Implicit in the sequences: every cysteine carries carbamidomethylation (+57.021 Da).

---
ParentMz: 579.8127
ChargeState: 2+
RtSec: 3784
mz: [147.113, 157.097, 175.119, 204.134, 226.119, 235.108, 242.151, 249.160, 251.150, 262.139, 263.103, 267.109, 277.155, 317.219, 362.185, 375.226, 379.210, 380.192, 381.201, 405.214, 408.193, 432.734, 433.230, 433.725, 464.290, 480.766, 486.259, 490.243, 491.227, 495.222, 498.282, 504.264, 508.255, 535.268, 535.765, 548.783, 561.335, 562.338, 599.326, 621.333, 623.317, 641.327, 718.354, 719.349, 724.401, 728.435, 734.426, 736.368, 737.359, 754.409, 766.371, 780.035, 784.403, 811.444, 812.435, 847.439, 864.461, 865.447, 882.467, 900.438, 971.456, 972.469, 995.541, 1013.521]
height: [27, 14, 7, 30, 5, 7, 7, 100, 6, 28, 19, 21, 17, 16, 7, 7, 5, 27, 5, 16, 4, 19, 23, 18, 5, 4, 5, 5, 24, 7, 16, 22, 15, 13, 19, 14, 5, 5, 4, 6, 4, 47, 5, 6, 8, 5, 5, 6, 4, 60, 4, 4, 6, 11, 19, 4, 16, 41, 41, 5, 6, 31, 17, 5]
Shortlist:
1. YLQLHEIDK (almost certain, 99%)
Chemical formula: C53H83N13O16
Bond coverage: 8 of 8
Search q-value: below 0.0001
Organism: Bdellovibrio bacteriovorus
Neutral mass: 1157.611 Da
Order taken from the database: none
Interpreted peaks:
y1	147.113
internal LQ	242.151
a2	249.160
internal LH	251.150
y2	262.139
internal HE	267.109
b2	277.155
internal LHE-18	362.185
y3	375.226
internal QLH	379.210
internal LHE	380.192
b3	405.214
y7-18^2	432.734
y7-17^2	433.230
y4-18	486.259
internal HEID	495.222
y8^2	498.282
y4	504.264
internal QLHE	508.255
y5-18	623.317
y5	641.327
y6	754.409
b6	784.403
y7-18	864.461
y7-17	865.447
y7	882.467
y8	995.541

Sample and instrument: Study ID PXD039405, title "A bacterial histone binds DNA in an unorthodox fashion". The sample: organism: Bdellovibrio bacteriovorus; material: cells; extract: whole cell extract; method: Q Exactive, HCD, 120 min gradient. The protease used was trypsin. Peptides were fragmented with HCD.